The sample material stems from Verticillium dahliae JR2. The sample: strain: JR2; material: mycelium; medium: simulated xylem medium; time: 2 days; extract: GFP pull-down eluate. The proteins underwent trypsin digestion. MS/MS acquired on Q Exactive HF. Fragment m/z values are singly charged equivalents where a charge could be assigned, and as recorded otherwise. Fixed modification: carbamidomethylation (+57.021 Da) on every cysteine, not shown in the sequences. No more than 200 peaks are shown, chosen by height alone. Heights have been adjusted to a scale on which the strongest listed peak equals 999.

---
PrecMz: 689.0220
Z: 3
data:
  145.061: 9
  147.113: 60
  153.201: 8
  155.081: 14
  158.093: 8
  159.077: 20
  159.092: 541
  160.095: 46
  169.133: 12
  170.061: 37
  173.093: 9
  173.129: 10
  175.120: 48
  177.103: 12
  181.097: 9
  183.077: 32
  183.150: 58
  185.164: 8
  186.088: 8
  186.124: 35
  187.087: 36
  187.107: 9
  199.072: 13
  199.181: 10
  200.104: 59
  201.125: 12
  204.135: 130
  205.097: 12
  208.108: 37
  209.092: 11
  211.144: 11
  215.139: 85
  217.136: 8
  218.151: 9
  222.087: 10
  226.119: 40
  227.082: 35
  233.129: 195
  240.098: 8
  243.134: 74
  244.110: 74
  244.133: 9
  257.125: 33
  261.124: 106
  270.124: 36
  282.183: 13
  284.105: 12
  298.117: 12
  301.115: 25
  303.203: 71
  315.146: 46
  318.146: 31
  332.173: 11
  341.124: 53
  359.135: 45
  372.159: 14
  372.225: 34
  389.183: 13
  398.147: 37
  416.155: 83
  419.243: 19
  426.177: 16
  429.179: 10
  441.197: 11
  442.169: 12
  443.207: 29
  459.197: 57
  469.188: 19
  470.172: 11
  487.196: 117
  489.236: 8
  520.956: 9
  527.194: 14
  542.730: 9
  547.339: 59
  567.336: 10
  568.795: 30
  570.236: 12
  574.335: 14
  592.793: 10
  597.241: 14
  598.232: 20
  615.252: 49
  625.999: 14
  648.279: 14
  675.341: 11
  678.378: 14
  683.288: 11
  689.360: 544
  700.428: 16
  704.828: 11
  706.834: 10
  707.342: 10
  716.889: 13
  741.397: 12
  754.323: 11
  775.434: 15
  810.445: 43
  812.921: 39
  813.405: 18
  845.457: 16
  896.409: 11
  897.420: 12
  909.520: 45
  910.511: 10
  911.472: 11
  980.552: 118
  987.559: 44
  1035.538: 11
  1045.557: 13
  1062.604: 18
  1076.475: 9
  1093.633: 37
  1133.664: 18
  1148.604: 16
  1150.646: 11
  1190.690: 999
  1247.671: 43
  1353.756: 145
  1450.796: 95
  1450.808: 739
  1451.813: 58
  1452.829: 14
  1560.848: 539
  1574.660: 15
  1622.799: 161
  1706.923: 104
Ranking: {"GDWGAQPYPLAVGHEIVGKA": "secure"}
Modifications: none
Chemical formula: C95H141N25O27
Share of listed intensity explained: 67%
Bonds covered: 11 of 19
Specificity: one end was not made by the enzyme
Stretches of unproven order: G1-W3, G13-G18, K19-A20
Fragment matches: 1190.690 is y12 | 1450.808 is y14 | 159.092 is W immonium | 1560.848 is y15-H2O | 233.129 is internal-PY-CO | 1353.756 is y13 | 980.552 is y10 | 487.196 is b5 | 261.124 is internal-PY | 1706.923 is y17 | 215.139 is internal-EI-CO | 416.155 is b4 | 243.134 is internal-EI | 244.110 is internal-WG | 200.104 is internal-AQ | 183.150 is internal-PL-CO | 1451.813 is y14+i | 459.197 is a5 | 341.124 is b3-H2O | 615.252 is b6 | 160.095 is W immonium+i | 315.146 is internal-WGA | 909.520 is y9 | 359.135 is b3 | 810.445 is y8 | 226.119 is internal-QP | 1093.633 is y11 | 398.147 is b4-H2O | 186.124 is internal-GK | 257.125 is internal-GAQ | 443.207 is internal-WGAQ | 598.232 is b6-NH3 | 469.188 is b5-H2O | 845.457 is y17-NH3(2+) | 597.241 is b6-H2O | 389.183 is internal-QPY | 282.183 is internal-PLA | 201.125 is y2-NH3 | 211.144 is internal-PL | 145.061 is a2 | 218.151 is y2